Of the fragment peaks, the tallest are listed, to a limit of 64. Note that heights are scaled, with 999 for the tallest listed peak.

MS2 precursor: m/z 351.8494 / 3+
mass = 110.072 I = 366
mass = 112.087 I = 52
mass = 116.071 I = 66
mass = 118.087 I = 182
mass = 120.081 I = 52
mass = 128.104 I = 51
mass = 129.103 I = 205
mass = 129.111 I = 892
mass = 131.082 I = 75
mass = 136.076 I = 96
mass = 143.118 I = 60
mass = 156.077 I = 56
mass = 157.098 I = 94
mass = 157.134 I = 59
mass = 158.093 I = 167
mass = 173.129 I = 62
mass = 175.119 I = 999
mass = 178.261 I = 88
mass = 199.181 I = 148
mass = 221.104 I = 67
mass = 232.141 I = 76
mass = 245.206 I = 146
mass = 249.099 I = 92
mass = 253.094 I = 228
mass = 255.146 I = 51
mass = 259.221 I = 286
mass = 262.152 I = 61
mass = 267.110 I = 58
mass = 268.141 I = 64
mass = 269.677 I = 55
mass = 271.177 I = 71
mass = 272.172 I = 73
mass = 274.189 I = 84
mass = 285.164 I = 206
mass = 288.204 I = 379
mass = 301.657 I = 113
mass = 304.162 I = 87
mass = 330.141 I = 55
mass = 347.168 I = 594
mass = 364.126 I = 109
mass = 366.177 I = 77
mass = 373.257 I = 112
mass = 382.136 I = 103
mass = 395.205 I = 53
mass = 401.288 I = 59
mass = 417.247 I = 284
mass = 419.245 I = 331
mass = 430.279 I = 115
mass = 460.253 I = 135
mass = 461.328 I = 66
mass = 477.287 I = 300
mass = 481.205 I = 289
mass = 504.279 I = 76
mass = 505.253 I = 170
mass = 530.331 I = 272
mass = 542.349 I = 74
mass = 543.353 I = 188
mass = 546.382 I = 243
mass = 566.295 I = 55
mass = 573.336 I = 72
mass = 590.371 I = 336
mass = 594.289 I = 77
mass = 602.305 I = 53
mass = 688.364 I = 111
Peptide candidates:
1) VEHDLIGDR	very high
Elemental formula: C44H72N14O16 | Theoretical neutral mass: 1052.5251 Da | Mass error: +1.2 ppm | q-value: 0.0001 | Protein's organism: Rhizobium etli
Explained peaks:
mass = 110.072 I = 366 label = imm. H
mass = 112.087 I = 52 label = imm. R-NH3
mass = 116.071 I = 66 label = ?
mass = 118.087 I = 182 label = ?
mass = 120.081 I = 52 label = ?
mass = 128.104 I = 51 label = ?
mass = 129.103 I = 205 label = ?
mass = 129.111 I = 892 label = ?
mass = 131.082 I = 75 label = ?
mass = 136.076 I = 96 label = ?
mass = 143.118 I = 60 label = ?
mass = 156.077 I = 56 label = ?
mass = 157.098 I = 94 label = ?
mass = 157.134 I = 59 label = ?
mass = 158.093 I = 167 label = y1-NH3
mass = 173.129 I = 62 label = ?
mass = 175.119 I = 999 label = y1
mass = 178.261 I = 88 label = ?
mass = 199.181 I = 148 label = ?
mass = 221.104 I = 67 label = ?
mass = 232.141 I = 76 label = ?
mass = 245.206 I = 146 label = ?
mass = 249.099 I = 92 label = ?
mass = 253.094 I = 228 label = ?
mass = 255.146 I = 51 label = ?
mass = 259.221 I = 286 label = ?
mass = 262.152 I = 61 label = ?
mass = 267.110 I = 58 label = ?
mass = 268.141 I = 64 label = ?
mass = 269.677 I = 55 label = ?
mass = 271.177 I = 71 label = ?
mass = 272.172 I = 73 label = ?
mass = 274.189 I = 84 label = ?
mass = 285.164 I = 206 label = ?
mass = 288.204 I = 379 label = ?
mass = 301.657 I = 113 label = ?
mass = 304.162 I = 87 label = ?
mass = 330.141 I = 55 label = y3-NH3
mass = 347.168 I = 594 label = y3
mass = 364.126 I = 109 label = internal EHD-H2O
mass = 366.177 I = 77 label = b3
mass = 373.257 I = 112 label = ?
mass = 382.136 I = 103 label = internal EHD
mass = 395.205 I = 53 label = ?
mass = 401.288 I = 59 label = ?
mass = 417.247 I = 284 label = ?
mass = 419.245 I = 331 label = ?
mass = 430.279 I = 115 label = ?
mass = 460.253 I = 135 label = y4
mass = 461.328 I = 66 label = ?
mass = 477.287 I = 300 label = ?
mass = 481.205 I = 289 label = b4
mass = 504.279 I = 76 label = ?
mass = 505.253 I = 170 label = ?
mass = 530.331 I = 272 label = ?
mass = 542.349 I = 74 label = ?
mass = 543.353 I = 188 label = ?
mass = 546.382 I = 243 label = ?
mass = 566.295 I = 55 label = a5
mass = 573.336 I = 72 label = y5
mass = 590.371 I = 336 label = ?
mass = 594.289 I = 77 label = b5
mass = 602.305 I = 53 label = ?
mass = 688.364 I = 111 label = y6

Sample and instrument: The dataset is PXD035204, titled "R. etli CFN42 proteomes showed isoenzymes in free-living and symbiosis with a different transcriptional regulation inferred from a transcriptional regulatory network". The sample was prepared from Rhizobium etli CFN 42. The sample: strain: CFN42; material: free-living cells; setting: free-living culture; time: 6 h growth; medium: minimal medium with ammonium chloride and succinate. Enzyme used for proteolysis: trypsin. The peptide ions were fragmented by HCD; the mass spectrometer was LTQ.